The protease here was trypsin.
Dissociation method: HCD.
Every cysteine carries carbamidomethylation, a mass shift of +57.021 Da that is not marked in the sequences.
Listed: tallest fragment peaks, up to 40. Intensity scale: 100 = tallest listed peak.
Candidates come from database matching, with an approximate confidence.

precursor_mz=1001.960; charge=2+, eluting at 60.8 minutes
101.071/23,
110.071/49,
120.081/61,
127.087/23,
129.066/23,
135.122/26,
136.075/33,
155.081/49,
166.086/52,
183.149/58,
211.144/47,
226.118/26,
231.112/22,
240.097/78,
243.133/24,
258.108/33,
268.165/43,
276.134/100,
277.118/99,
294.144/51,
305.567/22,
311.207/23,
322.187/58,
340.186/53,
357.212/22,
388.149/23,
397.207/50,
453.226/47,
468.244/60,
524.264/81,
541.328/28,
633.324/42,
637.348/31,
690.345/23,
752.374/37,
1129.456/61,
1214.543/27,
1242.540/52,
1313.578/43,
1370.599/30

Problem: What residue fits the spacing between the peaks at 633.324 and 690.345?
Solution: The residue mass of glycine (G) is 57.021, which matches the gap of 57.021.

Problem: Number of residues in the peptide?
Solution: Residues: 18.

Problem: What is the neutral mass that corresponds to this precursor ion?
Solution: Neutral mass: 2001.905 Da; formula: (m/z − 1.00728) × 2.

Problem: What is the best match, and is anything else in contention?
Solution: AIHMALDCCGIAGPLEQF
Confidence: 99%

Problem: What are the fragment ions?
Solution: 166.086 (y1) | 294.144 (y2) | 633.324 (y5) | 690.345 (y6) | 322.187 (b3) | 453.226 (b4) | 524.264 (b5) | 637.348 (b6) | 752.374 (b7) | 1129.456 (b10) | 1242.540 (b11) | 1313.578 (b12) | 1370.599 (b13) | 276.134 (y2-H2O) | 277.118 (y2-NH3) | 1214.543 (a11) | 127.087 (GP-CO internal) | 129.066 (AG internal) | 155.081 (GP internal) | 183.149 (PL-CO internal) | 211.144 (PL internal) | 226.118 (AGP internal) | 240.097 (EQ-H2O internal) | 243.133 (LE internal) | 258.108 (EQ internal) | 268.165 (GPL internal) | 340.186 (PLE internal) | 397.207 (GPLE internal) | 468.244 (PLEQ internal) | 101.071 (immonium Q) | 110.071 (immonium H) | 120.081 (immonium F)